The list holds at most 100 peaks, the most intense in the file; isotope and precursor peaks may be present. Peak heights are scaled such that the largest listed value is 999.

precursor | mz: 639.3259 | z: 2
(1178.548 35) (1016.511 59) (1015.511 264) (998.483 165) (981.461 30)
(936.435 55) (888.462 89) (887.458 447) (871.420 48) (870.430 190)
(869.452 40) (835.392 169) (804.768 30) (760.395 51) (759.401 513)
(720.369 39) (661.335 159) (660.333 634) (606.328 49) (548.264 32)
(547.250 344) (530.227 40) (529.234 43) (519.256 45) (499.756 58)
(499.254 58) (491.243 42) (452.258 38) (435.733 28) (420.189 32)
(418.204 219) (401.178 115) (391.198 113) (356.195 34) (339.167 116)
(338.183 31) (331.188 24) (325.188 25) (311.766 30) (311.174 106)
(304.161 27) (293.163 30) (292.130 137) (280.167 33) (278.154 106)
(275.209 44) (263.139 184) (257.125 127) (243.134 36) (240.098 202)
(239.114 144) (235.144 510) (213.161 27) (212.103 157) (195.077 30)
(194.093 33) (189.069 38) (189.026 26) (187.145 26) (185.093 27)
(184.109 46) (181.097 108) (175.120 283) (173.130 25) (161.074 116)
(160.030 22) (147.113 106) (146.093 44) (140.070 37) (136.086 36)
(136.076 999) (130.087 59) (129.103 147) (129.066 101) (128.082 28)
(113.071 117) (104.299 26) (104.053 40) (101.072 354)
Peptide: VYQQVIENER
Match probability: 0.99
PTMs: none
Monoisotopic mass: 1276.6412 Da
Precursor mass error: -3.1 ppm
Matched intensity: 68%
Cleavages seen: 8 of 9
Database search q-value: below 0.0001
Organism: Neurospora crassa
Observed mass: 1276.637 Da
Labelled peaks: 175.120 [y1]; 304.161 [y2]; 418.204 [y3]; 547.250 [y4]; 660.333 [y5]; 759.401 [y6]; 887.458 [y7]; 1015.511 [y8]; 263.139 [b2]; 391.198 [b3]; 519.256 [b4]; 401.178 [y3-NH3]; 529.234 [y4-H2O]; 530.227 [y4-NH3]; 869.452 [y7-H2O]; 870.430 [y7-NH3]; 998.483 [y8-NH3]; 499.254 [y8-H2O^2]; 235.144 [a2]; 213.161 [VI internal]; 243.134 [IE internal]; 257.125 [QQ internal]; 292.130 [YQ internal]; 356.195 [QQV internal]; 420.189 [YQQ internal]; 101.072 [immonium Q]; 136.076 [immonium Y]; 499.756 [y8-H2O^2 iso1]; 661.335 [y5 iso1]; 888.462 [y7 iso1]; 1016.511 [y8 iso1]

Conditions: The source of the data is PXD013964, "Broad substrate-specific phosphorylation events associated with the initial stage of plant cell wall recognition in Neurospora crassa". Organism(s): Neurospora crassa. Conditions of this sample: strain: FGSC 2489; genotype: wild type; medium: Vogel's salts, pre-grown on 2% sucrose; treatment: cellobiose; dose: 0.5%; time: 2 minute. Digestion of the proteins employed trypsin. Measured on Q Exactive.